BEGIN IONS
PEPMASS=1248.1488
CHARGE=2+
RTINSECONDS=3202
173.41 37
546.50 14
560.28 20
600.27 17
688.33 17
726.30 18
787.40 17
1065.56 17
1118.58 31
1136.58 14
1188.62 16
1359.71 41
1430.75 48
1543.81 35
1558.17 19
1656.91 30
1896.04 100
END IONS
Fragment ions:
| m/z | ion |
|---|---|
| 560.28 | y6+ |
| 688.33 | y7+ +Q |
| 787.40 | y8+ +V |
| 1118.58 | y11+ +TMV |
| 1359.71 | y14+ +LGA |
| 1430.75 | y15+ +A |
| 1543.81 | y16+ +L |
| 1656.91 | y17+ +L |
| 1896.04 | y20+ +PAA |
| 600.27 | b7+ |
| 1065.56 | b12+ |
| 1136.58 | b13+ +A |
Best match: GDGAADLPAALLALGATMVVQGPSGSR, strong
Molecular formula: C106H179N31O36S | Mass error: -0.8 ppm | From protein: Carbon monoxide dehydrogenase medium chain (cutM1, A0A0D8FX23) | Stretches of unproven order: G1-L7, P8-A10, L14-A16, T17-V19, G22-R27

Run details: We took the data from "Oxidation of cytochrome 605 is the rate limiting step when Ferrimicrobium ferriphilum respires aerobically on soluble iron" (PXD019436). Material from Ferrimicrobium acidiphilum DSM 19497 was analysed. Sample details: strain: DSM 19497; material: cells. Proteins were subjected to digestion with trypsin. Instrument used: Orbitrap Fusion. Fragmentation used: HCD.